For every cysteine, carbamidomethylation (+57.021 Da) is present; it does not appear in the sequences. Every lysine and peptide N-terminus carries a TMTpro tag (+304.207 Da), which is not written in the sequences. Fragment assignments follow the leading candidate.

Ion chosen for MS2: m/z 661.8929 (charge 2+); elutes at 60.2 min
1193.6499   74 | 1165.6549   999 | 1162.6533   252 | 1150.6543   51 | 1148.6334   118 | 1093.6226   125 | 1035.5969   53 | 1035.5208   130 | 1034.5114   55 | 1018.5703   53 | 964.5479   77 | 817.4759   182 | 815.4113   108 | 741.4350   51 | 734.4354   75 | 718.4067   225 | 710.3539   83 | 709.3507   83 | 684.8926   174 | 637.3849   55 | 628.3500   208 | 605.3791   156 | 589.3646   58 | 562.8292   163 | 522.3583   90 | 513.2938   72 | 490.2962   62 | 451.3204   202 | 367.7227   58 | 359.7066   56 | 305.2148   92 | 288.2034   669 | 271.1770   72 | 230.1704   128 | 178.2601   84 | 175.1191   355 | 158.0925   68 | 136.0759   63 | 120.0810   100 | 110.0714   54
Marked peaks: 288.2034 (y_2+); 175.1191 (y_1+); 718.4067 (b_4+); 817.4759 (b_5+); 605.3791 (y_5+); 120.0810 (F immonium); 305.2148 (whole tag); 964.5479 (b_6+); 271.1770 (y_2-NH3+); 158.0925 (y_1-NH3+); 490.2962 (b_2+); 589.3646 (b_3+)
Top candidate: GQVEVFALR
Confidence: firm, 99%
Chemical formula: C54[13C]7H100N14[15N]2O16 | Calculated mass: 1321.7679 Da | Precursor error: +2.5 ppm | Share of listed intensity explained: 36% | Bonds covered: 7 of 8 | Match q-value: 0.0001 | Protein: Glutamate-rich WD repeat-containing protein 1 (Grwd1, Q810D6) | Taxon: Mus musculus | Measured neutral mass: 1321.771 Da

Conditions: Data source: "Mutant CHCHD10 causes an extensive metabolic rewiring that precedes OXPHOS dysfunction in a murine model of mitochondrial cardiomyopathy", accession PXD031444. The sample under study is from Mus musculus. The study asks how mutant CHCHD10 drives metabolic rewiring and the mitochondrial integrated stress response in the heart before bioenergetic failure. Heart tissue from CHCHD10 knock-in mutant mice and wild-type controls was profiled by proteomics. The sample: material: heart. Peptides were generated by digestion with trypsin. MS2 spectra: HCD, acquired on Orbitrap Fusion Lumos.